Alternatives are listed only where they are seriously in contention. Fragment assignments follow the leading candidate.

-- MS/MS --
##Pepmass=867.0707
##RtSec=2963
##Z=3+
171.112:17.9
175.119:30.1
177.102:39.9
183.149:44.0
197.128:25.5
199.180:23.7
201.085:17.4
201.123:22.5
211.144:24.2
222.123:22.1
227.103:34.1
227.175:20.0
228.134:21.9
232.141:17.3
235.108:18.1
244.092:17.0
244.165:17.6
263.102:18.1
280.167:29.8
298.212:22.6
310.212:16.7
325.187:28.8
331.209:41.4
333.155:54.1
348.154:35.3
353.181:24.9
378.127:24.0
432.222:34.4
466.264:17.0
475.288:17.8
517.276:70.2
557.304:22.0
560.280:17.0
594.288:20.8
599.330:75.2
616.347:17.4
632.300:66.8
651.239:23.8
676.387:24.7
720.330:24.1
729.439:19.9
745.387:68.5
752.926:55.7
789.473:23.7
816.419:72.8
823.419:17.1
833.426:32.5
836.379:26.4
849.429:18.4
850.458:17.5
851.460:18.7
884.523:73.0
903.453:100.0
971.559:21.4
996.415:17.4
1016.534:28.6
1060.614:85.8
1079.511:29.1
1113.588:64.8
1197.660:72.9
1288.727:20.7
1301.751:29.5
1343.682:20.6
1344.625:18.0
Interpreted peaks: 175.119 (y_1); 232.141 (y_2); 331.209 (y_3); 517.276 (y_5); 632.300 (y_6); 745.387 (y_7); 816.419 (y_8); 903.453 (y_9); 1016.534 (y_10); 1113.588 (y_11); 557.304 (y_11++); 171.112 (b_2); 836.379 (b_8); 996.415 (b_9); 378.127 (internal FDD)
Interpretation: AVYSNSDVC(+57.02)IFDDPLSALDADVGR
Est. probability: 99%
Modifications: carbamidomethylation on C9; Molecular formula: C111H171N29O41S; Precursor error: -0.2 ppm; Matched intensity: 32%; Bond coverage: 13 of 23; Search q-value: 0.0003

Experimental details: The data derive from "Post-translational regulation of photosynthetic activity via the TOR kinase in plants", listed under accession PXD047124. Source species: Nicotiana benthamiana. Conditions of this sample: material: leaf; treatment: biotin labelling; extract: streptavidin enrichment of biotinylated proteins. For digestion, trypsin was used. Spectra were recorded on Q Exactive using HCD fragmentation.